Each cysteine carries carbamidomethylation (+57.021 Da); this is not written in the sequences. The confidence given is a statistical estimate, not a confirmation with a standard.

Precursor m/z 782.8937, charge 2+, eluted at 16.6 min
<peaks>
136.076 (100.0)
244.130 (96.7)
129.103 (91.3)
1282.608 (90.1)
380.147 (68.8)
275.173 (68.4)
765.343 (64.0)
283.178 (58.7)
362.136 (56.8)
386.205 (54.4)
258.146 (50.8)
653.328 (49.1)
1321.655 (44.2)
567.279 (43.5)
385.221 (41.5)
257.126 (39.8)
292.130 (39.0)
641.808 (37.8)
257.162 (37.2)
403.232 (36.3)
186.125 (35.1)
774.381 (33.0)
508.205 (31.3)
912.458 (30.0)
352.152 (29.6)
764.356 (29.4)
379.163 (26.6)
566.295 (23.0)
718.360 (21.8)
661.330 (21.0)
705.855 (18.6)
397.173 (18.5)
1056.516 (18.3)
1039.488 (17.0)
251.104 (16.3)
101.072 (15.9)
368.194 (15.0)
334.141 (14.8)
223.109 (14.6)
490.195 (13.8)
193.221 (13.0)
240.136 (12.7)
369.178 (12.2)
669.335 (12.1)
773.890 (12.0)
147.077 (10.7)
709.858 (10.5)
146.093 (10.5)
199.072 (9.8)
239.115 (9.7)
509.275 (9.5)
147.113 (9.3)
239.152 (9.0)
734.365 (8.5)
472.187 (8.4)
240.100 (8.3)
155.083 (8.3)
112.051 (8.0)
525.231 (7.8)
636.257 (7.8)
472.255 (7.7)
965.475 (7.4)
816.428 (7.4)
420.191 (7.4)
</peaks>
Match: PGKPEGSPSQGGNKPQ (confident)
Theoretical neutral mass: 1563.7641 Da
Mass error: +5.6 ppm
Assignments: 101.07: immonium Q | 147.08: y1 | 155.08: b2 | 244.13: y2 | 283.18: b3 | 509.28: b5 | 566.30: b6 | 641.81: y13^2 | 653.33: b7 | 661.33: b14^2 | 705.86: y14^2 | 709.86: b15^2 | 734.37: y15^2 | 773.89: p-H2O^2 | 774.38: p-NH3^2 | 912.46: y9 | 965.48: b10 | 1039.49: y11-NH3 | 1056.52: y11 | 1282.61: y13 | 1321.66: b14

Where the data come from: The biological material was derived from Homo sapiens. Experimental condition: material: saliva; clinical group: healthy; fraction: 4. Peptides were fragmented with HCD.